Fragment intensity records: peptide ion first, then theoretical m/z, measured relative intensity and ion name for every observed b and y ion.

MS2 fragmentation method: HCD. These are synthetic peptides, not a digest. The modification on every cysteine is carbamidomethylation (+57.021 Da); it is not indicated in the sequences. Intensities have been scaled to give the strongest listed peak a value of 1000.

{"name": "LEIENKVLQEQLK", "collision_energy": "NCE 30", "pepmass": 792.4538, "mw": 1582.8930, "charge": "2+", "mass_to_charge": [147.113, 243.134, 260.197, 356.218, 388.255, 485.261, 517.298, 550.327, 598.830, 614.848, 645.357, 671.390, 727.398, 735.912, 758.441, 826.467, 857.509, 939.551, 985.604, 1067.609, 1099.647, 1196.652, 1228.690, 1324.711, 1341.774], "y": [221, 1000, 283, 200, 115, 159, 272, 196, 64, 137, 266, 683, 159, 128, 612, 282, 558, 191, 221, 97, 388, 91, 283, 102, 155], "assignment": ["y1", "b2", "y2", "b3", "y3", "b4", "y4", "y9 2+", "b10 2+", "y10 2+", "y5", "y11 2+", "b6", "y12 2+", "y6", "b7", "y7", "b8", "y8", "b9", "y9", "b10", "y10", "b11", "y11"]}

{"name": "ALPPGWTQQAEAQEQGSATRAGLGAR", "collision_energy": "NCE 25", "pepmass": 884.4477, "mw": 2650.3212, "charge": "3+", "mass_to_charge": [175.119, 185.128, 282.181, 379.234, 436.255, 572.813, 622.335, 701.363, 736.882, 801.403, 836.922, 900.951, 964.980, 1015.504, 1108.544, 1137.055, 1185.581, 1234.107], "y": [46, 231, 132, 24, 31, 97, 82, 36, 96, 67, 123, 97, 104, 256, 79, 103, 1000, 502], "assignment": ["y1", "b2", "b3", "b4", "b5", "y12 2+", "b6", "y14 2+", "y15 2+", "y16 2+", "y17 2+", "y18 2+", "y19 2+", "y20 2+", "y21 2+", "y22 2+", "y23 2+", "y24 2+"]}

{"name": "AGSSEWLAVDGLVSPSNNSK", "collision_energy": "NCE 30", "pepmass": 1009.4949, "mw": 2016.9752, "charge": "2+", "mass_to_charge": [129.066, 147.113, 234.145, 348.188, 432.173, 462.231, 549.263, 618.252, 646.315, 731.336, 733.348, 802.373, 832.416, 901.441, 945.500, 1002.521, 1016.468, 1073.490, 1117.548, 1186.574, 1216.617, 1285.642, 1287.654, 1400.738, 1586.817], "y": [15, 22, 41, 36, 80, 83, 36, 194, 896, 309, 1000, 268, 340, 143, 91, 383, 36, 32, 622, 38, 460, 29, 597, 208, 78], "assignment": ["b2", "y1", "y2", "y3", "b5", "y4", "y5", "b6", "y6", "b7", "y7", "b8", "y8", "b9", "y9", "y10", "b10", "b11", "y11", "b12", "y12", "b13", "y13", "y14", "y15"]}

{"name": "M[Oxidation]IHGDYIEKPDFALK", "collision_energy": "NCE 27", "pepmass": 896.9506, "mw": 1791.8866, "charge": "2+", "mass_to_charge": [147.113, 260.197, 261.127, 331.234, 398.186, 455.207, 478.302, 570.234, 593.329, 658.303, 690.382, 698.361, 731.837, 733.297, 766.891, 818.477, 823.433, 823.898, 846.381, 947.520, 975.424, 1060.604, 1103.519, 1223.667, 1315.599, 1395.715, 1462.667, 1532.774], "y": [54, 78, 37, 84, 278, 54, 259, 137, 18, 29, 380, 38, 18, 123, 1000, 142, 46, 296, 169, 122, 229, 98, 155, 121, 107, 318, 33, 86], "assignment": ["y1", "y2", "b2", "y3", "b3", "b4", "y4", "b5", "y5", "b11 2+", "y6", "y12 2+", "b12 2+", "b6", "y13 2+", "y7", "y14 2+", "b14 2+", "b7", "y8", "b8", "y9", "b9", "y10", "b11", "y12", "b12", "y13"]}

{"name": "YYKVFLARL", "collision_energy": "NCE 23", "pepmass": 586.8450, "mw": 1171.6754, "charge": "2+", "mass_to_charge": [132.102, 327.134, 359.240, 423.782, 455.229, 472.324, 505.313, 521.298, 554.297, 619.393, 701.366, 718.461, 814.450, 846.556, 885.487, 1009.619, 1041.588], "y": [63, 221, 98, 907, 217, 162, 233, 277, 465, 947, 95, 1000, 50, 622, 36, 42, 36], "assignment": ["y1", "b2", "y3", "y7 2+", "b3", "y4", "y8 2+", "b8 2+", "b4", "y5", "b5", "y6", "b6", "y7", "b7", "y8", "b8"]}

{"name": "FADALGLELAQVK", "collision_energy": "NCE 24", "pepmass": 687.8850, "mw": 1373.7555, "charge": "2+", "mass_to_charge": [147.113, 219.113, 246.181, 334.140, 344.205, 374.240, 400.747, 405.177, 429.258, 445.277, 485.800, 518.261, 521.319, 558.361, 575.282, 578.832, 614.351, 687.404, 800.488, 817.409, 857.509, 930.493, 970.593, 1001.530, 1041.630, 1129.589, 1156.657, 1227.694, 1228.657], "y": [94, 284, 103, 529, 5, 129, 2, 465, 2, 187, 33, 336, 7, 147, 83, 13, 9, 296, 151, 38, 1000, 26, 266, 22, 81, 13, 179, 25, 24], "assignment": ["y1", "b2", "y2", "b3", "y6 2+", "y3", "y7 2+", "b4", "y8 2+", "y4", "y9 2+", "b5", "y10 2+", "y5", "b6", "y11 2+", "y12 2+", "y6", "y7", "b8", "y8", "b9", "y9", "b10", "y10", "b11", "y11", "y12", "b12"]}

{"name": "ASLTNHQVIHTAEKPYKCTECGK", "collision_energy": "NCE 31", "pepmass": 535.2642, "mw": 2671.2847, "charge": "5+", "mass_to_charge": [147.113, 159.076, 204.134, 364.165, 373.208, 377.647, 381.504, 441.694, 487.251, 493.208, 524.578, 570.264, 571.752, 594.255, 597.644, 607.959, 624.310, 635.800, 640.982, 683.668, 700.321, 727.369, 729.354, 735.839, 754.286, 767.369, 786.363, 801.051, 854.893, 882.381, 911.435, 1024.998, 1142.497], "y": [211, 1000, 215, 402, 55, 130, 119, 194, 41, 106, 146, 651, 673, 293, 52, 176, 106, 293, 109, 212, 160, 126, 537, 404, 474, 457, 930, 606, 330, 116, 156, 125, 243], "assignment": ["y1", "b2", "y2", "y3", "b4", "y6 2+", "y9 3+", "y7 2+", "b5", "y4", "y13 3+", "y14 3+", "y9 2+", "y5", "b16 3+", "y15 3+", "b6", "y10 2+", "y16 3+", "y17 3+", "y11 2+", "b19 3+", "y18 3+", "y12 2+", "y6", "y19 3+", "y13 2+", "y20 3+", "y14 2+", "y7", "y15 2+", "y17 2+", "y9"]}

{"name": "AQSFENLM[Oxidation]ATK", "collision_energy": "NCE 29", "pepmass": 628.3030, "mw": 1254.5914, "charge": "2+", "mass_to_charge": [147.113, 200.103, 248.160, 287.135, 319.198, 434.203, 466.233, 579.317, 693.360, 822.403, 969.471, 1056.503], "y": [130, 918, 52, 170, 90, 36, 136, 91, 196, 302, 250, 1000], "assignment": ["y1", "b2", "y2", "b3", "y3", "b4", "y4", "y5", "y6", "y7", "y8", "y9"]}

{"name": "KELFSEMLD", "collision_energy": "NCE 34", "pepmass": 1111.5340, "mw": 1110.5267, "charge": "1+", "mass_to_charge": [247.129, 258.145, 371.229, 378.169, 507.212, 518.297, 594.244, 605.329, 734.372, 741.312, 854.396, 865.412, 978.496], "y": [185, 682, 881, 123, 29, 844, 25, 339, 881, 45, 32, 1000, 553], "assignment": ["y2", "b2", "b3", "y3", "y4", "b4", "y5", "b5", "b6", "y6", "y7", "b7", "b8"]}